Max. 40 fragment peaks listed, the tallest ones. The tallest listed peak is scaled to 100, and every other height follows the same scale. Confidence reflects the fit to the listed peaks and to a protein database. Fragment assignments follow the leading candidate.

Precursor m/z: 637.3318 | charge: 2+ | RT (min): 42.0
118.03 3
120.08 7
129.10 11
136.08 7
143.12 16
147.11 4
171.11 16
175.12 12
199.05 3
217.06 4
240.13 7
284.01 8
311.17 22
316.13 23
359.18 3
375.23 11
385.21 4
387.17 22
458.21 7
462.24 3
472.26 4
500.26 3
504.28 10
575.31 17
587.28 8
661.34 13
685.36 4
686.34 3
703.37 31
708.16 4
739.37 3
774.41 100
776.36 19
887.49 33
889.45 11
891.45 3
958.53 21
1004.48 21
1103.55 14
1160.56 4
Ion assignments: {"774.41": "y7", "887.49": "y8", "703.37": "y6", "316.13": "b2", "387.17": "b3", "958.53": "y9", "575.31": "y5", "175.12": "y1", "375.23": "y3", "504.28": "y4", "685.36": "y6-H2O", "359.18": "a3", "686.34": "y6-NH3"}
Best candidate: [Acetyl]-LC[Carbamidomethyl]AIAQAESLR (confidence 99%)
Mods: acetylation on the N-terminus and carbamidomethylation on C2
Chemical formula: C53H92N16O18S
Error: -0.5 ppm
Share of listed intensity explained: 56%
Order taken from the database: L1-C2, S9-L10

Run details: The sample was taken from Homo sapiens. Fragmentation by HCD.